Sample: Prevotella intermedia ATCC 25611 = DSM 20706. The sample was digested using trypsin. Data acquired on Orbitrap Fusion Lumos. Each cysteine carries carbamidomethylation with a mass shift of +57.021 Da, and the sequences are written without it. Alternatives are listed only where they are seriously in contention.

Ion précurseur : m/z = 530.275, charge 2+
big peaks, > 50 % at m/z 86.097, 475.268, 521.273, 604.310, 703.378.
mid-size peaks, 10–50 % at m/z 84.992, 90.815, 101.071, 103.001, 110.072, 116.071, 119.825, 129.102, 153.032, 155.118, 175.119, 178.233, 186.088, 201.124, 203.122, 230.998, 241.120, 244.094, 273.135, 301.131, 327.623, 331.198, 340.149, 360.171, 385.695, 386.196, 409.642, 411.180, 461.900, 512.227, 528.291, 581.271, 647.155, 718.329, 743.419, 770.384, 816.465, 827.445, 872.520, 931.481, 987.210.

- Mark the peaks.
  y1: 175.12
y4: 475.27
y5: 604.31
y6: 703.38
y7: 816.47
y8: 931.48
b2: 244.09
b3-17: 340.15
a1: 101.07
precursor-18^2: 521.27
imm(L/I): 86.10

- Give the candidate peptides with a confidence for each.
  1. QDLVESVNR, probability 99%

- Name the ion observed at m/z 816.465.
  The identity of the m/z 816.465 peak is y7: the last 7 residues (LVESVNR), charge 1+.

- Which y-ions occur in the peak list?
  y1, y4, y5, y6, y7 and y8.